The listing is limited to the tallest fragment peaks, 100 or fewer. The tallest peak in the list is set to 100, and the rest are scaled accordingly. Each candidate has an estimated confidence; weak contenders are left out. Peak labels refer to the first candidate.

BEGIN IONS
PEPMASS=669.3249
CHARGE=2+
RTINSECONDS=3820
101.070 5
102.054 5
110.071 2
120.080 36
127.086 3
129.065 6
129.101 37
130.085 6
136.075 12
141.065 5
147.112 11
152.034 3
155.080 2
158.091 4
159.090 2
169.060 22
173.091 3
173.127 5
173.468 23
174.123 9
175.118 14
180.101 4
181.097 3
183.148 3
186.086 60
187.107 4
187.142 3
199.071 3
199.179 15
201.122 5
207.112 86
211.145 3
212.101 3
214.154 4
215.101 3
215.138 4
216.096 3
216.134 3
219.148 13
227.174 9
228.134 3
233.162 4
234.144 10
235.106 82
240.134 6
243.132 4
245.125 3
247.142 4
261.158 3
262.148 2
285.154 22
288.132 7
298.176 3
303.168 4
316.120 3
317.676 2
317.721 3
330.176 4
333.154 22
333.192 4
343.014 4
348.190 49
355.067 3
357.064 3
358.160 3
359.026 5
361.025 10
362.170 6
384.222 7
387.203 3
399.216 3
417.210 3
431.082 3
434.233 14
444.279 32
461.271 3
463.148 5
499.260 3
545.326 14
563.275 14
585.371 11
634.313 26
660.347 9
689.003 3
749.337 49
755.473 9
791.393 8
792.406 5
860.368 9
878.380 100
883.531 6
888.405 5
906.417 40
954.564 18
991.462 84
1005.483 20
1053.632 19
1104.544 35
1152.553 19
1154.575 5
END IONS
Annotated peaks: 147.112 -> y1, 234.144 -> y2, 444.279 -> y4, 545.326 -> y5, 660.347 -> y6, 791.393 -> y7, 906.417 -> y8, 1005.483 -> y9, 1152.553 -> y10, 186.086 -> b2, 333.154 -> b3, 129.101 -> y1-H2O, 130.085 -> y1-NH3, 216.134 -> y2-H2O, 888.405 -> y8-H2O, 169.060 -> b2-NH3, 158.091 -> a2, 298.176 -> int(PLS), 362.170 -> int(FVD), 463.148 -> int(DMDT), 101.070 -> Q immonium, 120.080 -> F immonium
Best match: GQFVDMDTPLSK
Est. probability: 0.99
Mods: none; Theoretical neutral mass: 1336.6333 Da; Mass error: +1.5 ppm; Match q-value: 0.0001; Neutral mass: 1336.635 Da; Order not fixed by the main ion series: G1-Q2, P9-L10
Probable second peptide in the scan: SFLLEDAETASR/2 at m/z 669.83, with 175.118 -> y1, 235.106 -> b2, 262.148 -> y2, 348.190 -> b3, 434.233 -> y4, 461.271 -> b4, 563.275 -> y5, 634.313 -> y6, 749.337 -> y7, 878.380 -> y8, 991.462 -> y9, 1104.544 -> y10

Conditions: The sample is from Labeo rohita. Sample conditions: material: intestine tissue; treatment: vehicle (PBS injection); time: 48 hours post infection. Digest: trypsin. Note that the data were acquired on Orbitrap Fusion with HCD fragmentation.